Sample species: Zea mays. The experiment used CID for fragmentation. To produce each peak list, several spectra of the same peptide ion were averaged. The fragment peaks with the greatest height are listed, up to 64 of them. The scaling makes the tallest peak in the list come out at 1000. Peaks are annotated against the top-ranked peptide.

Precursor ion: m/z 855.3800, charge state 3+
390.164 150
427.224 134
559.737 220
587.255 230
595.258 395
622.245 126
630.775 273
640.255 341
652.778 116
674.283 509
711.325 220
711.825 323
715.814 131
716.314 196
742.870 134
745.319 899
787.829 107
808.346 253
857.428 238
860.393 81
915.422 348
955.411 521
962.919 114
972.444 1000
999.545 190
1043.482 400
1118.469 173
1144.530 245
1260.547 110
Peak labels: y4 at 427.224 | y5 +C[+57.0215] at 587.255 | y6 +S at 674.283 | y7 +A at 745.319 | y9 +GI at 915.422 | y10 +G at 972.444 | y11 +A at 1043.482 | y12 +T at 1144.530 | y13++ +C[+57.0215] at 652.778 | y19++ at 962.919 | b3 +IEM[+15.9949] at 390.164 | b5 +YS at 640.255 | b7 +PA at 808.346 | b8 +F at 955.411 | b9 +Y at 1118.469 | b11 +AA at 1260.547 | b5-H2O at 622.245
Assignment: IEM[+15.9949]YSPAFYAAC[+57.0215]TAGGIASC[+57.0215]GLTH
Probability correct: 0.99
Modified residues: oxidation on M3, carbamidomethylation on C12 and carbamidomethylation on C20
Molecular formula: C111H166N28O36S3
Intensity explained: 69%
Cleavages seen: 14 of 23
Residues whose order the peaks leave open: I1-M3, Y4-S5, P6-A7, G16-I17, G21-H24